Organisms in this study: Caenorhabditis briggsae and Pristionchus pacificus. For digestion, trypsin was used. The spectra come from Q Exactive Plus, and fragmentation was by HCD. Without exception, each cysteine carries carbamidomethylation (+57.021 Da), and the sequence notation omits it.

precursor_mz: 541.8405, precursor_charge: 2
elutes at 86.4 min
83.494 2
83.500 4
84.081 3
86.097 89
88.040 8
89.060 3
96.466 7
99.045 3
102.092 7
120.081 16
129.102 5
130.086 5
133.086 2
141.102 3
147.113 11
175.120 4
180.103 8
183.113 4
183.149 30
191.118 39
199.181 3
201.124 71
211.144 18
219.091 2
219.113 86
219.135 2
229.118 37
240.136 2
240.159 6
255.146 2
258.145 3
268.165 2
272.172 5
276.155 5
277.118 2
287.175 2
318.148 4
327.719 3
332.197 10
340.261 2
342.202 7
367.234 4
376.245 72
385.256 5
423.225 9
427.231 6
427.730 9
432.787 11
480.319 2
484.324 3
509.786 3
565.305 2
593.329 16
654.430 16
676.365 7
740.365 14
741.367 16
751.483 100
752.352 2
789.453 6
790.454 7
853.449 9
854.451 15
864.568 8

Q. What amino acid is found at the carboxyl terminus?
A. Arginine (R).

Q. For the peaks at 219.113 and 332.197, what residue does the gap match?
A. The gap comes to 113.084. The residue that fits is leucine or isoleucine (L/I), residue mass 113.084.

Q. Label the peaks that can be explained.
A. immonium L/I at 86.10, immonium F at 120.08, y1 at 175.12, LP-CO internal at 183.15, a2 at 191.12, LP internal at 211.14, b2 at 219.11, y2-NH3 at 255.15, PIG internal at 268.17, y2 at 272.17, y6++ at 327.72, b3 at 332.20, PIGV internal at 367.23, y7++ at 376.25, y3 at 385.26, y8++ at 432.79, PIGVL internal at 480.32, y4 at 484.32, y6 at 654.43, y7 at 751.48, y8 at 864.57

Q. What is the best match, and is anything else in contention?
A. AFLPIGVLPR - firm, 99%
Likely also present: DLLM[Oxidation]GIFEK, charge 2, m/z 541.28; its peaks: y1 at 147.11, b2 at 229.12, y2 at 276.16, b3 at 342.20, y3 at 423.23, y5 at 593.33, y6 at 740.37, y7 at 853.45